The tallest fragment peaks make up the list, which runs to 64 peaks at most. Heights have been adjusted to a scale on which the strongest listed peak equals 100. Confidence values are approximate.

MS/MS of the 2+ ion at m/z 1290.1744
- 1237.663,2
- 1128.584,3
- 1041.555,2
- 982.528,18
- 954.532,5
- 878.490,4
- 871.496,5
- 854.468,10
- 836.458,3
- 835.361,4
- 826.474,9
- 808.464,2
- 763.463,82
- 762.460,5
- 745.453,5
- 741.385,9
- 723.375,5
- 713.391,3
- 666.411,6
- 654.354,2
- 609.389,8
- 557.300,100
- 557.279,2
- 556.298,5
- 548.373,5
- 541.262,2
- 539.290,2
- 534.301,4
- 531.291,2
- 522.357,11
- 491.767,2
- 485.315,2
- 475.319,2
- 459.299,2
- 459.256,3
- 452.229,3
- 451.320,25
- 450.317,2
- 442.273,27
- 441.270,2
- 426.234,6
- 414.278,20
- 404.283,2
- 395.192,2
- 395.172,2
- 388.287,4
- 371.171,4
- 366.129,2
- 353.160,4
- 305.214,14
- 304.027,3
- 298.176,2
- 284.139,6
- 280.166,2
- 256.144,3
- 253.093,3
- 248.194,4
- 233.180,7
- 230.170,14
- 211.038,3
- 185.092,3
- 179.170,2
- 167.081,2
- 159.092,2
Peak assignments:
m/z 159.09: imm W
m/z 167.08: int(PS-H2O)
m/z 185.09: int(PS)
m/z 256.14: int(PW-CO)
m/z 280.17: int(PSL-H2O)
m/z 284.14: int(PW)
m/z 298.18: int(PSL)
m/z 305.21: tag ion
m/z 353.16: int(PWS-H2O)
m/z 366.13: int(SYD)
m/z 371.17: int(PWS)
m/z 414.28: a1
m/z 426.23: int(PSLQ)
m/z 442.27: b1
m/z 451.32: y1
m/z 522.36: y2
m/z 539.29: b2-H2O
m/z 557.30: b2
m/z 609.39: y3
m/z 654.35: b3
m/z 666.41: y4
m/z 713.39: a4
m/z 723.38: b4-H2O
m/z 741.39: b4
m/z 745.45: y5-H2O
m/z 763.46: y5
m/z 826.47: a5
m/z 836.46: b5-H2O
m/z 854.47: b5
m/z 878.49: y6
m/z 954.53: a6
m/z 982.53: b6
m/z 1041.56: y7
m/z 1128.58: y8
Call: [TMTpro]-HDPSLQPWSVSYDPGSAK[TMTpro] - 99%
PTMs: a TMTpro tag on the N-terminus and a TMTpro tag on K18 | Elemental formula: C104[13C]14H177N25[15N]4O35 | Calculated monoisotopic mass: 2578.3313 Da | Precursor error: +1.1 ppm | Intensity explained: 80% | Bond coverage: 14 of 17 | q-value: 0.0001 | Protein's organism: Rattus norvegicus | Precursor neutral mass: 2578.334 Da

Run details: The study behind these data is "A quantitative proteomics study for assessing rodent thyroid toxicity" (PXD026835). The sample is from Rattus norvegicus. The sample: strain: Wistar (RjHan:WI), male; material: liver; fraction: 2. Enzyme used for proteolysis: trypsin. These are HCD spectra acquired on Q Exactive HF.